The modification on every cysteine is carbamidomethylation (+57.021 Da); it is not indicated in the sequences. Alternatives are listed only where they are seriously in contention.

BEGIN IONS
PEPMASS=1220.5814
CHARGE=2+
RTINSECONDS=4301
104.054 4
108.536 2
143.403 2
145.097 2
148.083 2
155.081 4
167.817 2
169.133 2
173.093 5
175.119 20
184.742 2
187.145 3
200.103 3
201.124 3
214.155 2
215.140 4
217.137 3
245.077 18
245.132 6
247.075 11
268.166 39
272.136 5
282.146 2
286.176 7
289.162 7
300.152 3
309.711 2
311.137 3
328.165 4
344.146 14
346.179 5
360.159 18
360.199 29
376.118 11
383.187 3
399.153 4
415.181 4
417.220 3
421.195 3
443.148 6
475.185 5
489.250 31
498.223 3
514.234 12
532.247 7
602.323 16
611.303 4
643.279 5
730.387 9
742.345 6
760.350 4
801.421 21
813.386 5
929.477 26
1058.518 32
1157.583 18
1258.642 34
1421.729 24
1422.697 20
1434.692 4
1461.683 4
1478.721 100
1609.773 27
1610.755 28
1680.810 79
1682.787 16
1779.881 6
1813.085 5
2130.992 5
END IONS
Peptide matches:
1) ATLMDEVAMGYTVEQAQIEANR | 0.99
Formula: C102H166N28O37S2; Precursor mass error: +3.0 ppm; Intensity explained: 85%; Order not fixed by the main ion series: A1-T2
Interpreted peaks: immonium M at 104.054 | a2 at 145.097 | b2-H2O at 155.081 | b2 at 173.093 | y1 at 175.119 | int. TL-CO at 187.145 | int. QA at 200.103 | int. TV at 201.124 | int. TL at 215.140 | int. LM-CO at 217.137 | int. DE at 245.077 | int. LM at 245.132 | int. MD at 247.075 | b3-H2O at 268.166 | y2-NH3 at 272.136 | b3 at 286.176 | y2 at 289.162 | int. QAQ at 328.165 | int. DEV at 344.146 | int. TLM at 346.179 | int. LMD at 360.159 | y3 at 360.199 | int. MDE at 376.118 | int. DEVA at 415.181 | b4 at 417.220 | int. MDEV at 475.185 | y4 at 489.250 | b5-H2O at 514.234 | b5 at 532.247 | y5 at 602.323 | b6-H2O at 643.279 | y6 at 730.387 | b7-H2O at 742.345 | b7 at 760.350 | y7 at 801.421 | b8-H2O at 813.386 | y8 at 929.477 | y9 at 1058.518 | y10 at 1157.583 | y11 at 1258.642 | y12 at 1421.729 | y13-NH3 at 1461.683 | y13 at 1478.721 | y14 at 1609.773 | y15 at 1680.810 | y16 at 1779.881

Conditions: Recorded for this sample: material: cell pellet. The peptides result from digestion with trypsin. Spectra were acquired on Q Exactive.